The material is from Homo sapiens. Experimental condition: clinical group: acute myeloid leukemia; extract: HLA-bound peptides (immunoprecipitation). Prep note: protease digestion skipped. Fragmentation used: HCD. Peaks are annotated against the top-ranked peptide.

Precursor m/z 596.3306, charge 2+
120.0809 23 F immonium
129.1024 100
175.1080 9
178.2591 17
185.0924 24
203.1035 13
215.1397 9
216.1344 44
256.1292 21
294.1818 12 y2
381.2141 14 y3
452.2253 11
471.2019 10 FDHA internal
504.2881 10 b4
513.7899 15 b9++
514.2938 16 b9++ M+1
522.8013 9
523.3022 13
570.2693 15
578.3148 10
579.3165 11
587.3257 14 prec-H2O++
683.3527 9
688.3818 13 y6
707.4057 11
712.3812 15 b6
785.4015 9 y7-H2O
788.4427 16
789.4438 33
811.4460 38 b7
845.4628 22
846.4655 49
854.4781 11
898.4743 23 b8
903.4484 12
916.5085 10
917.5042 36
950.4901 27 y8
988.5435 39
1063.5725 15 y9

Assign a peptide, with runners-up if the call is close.
  KLFDHAVSKF, 99%

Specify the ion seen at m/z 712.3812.
Peak at m/z 712.3812, assigned b6: the first 6 residues (KLFDHA), charge 1+.